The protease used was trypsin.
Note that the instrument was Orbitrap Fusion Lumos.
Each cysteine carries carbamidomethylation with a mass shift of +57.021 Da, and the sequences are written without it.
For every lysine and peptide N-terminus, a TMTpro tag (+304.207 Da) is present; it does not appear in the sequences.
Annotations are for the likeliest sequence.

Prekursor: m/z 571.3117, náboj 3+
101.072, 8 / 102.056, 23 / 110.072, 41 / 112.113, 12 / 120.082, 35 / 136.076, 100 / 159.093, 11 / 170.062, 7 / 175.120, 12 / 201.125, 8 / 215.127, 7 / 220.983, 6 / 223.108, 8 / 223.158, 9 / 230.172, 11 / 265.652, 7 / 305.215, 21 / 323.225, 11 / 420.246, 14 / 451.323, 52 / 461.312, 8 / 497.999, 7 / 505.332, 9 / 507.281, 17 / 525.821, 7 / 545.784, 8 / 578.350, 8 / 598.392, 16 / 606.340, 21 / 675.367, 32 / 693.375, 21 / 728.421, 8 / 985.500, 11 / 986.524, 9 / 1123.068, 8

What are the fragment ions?
- y_1 +K, 451.323
- y_2 +F, 598.392
- b_1 +D, 420.246
- b_2 +S, 507.281
- b_3 +V, 606.340
- b_4 +S, 693.375
- b_6 +YE, 985.500
- b_4-H2O, 675.367
- a_3, 578.350
- immonium E, 102.056
- immonium F, 120.082
- immonium Y, 136.076
- intact tag, 305.215

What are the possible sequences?
DSVSYEEFK (high, 90%)

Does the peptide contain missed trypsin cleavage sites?
Zero missed sites.

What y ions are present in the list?
y1 and y2.